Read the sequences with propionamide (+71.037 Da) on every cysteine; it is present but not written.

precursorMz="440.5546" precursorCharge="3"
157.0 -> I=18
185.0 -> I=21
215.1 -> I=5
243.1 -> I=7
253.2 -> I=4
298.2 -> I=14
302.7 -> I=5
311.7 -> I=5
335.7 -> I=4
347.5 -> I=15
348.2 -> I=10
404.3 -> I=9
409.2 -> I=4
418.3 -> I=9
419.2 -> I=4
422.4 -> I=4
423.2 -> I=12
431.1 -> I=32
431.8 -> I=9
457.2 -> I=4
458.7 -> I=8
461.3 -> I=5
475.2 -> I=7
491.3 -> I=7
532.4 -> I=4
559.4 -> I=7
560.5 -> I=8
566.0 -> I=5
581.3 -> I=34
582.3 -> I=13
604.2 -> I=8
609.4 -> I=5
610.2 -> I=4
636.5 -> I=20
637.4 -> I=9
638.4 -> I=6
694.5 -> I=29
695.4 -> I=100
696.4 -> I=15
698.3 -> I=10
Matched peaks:
404.3	y4
475.2	y5
311.7	y6^2
698.3	b5
423.2	b6^2
458.7	b7^2
157.0	y1-18
253.2	b2-18
243.1	a2
Sequence: NRYTYFASAAR
How sure: 90%
Elemental formula: C59H86N18O17 | Theoretical neutral mass: 1318.6418 Da | Explained intensity: 16% | Bonds covered: 3 of 10 | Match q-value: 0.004 | Neutral mass: 1318.642 Da | Order taken from the database: N1-Y5, S8-R11

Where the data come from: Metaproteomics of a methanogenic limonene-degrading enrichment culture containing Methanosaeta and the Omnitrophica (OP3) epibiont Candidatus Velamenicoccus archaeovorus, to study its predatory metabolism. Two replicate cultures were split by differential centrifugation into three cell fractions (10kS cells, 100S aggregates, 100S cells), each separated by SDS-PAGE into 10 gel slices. Sample details: run type: fraction series; organism: Methanosaeta and Candidatus Velamenicoccus archaeovorus (enrichment culture); material: cells; medium: methanogenic medium with limonene as carbon source; fraction: gel slice 10. Protein cleavage by trypsin. Spectra were acquired by CID fragmentation; the instrument was LTQ Orbitrap Velos. MS2 resolution: low (0.5 m/z tolerance).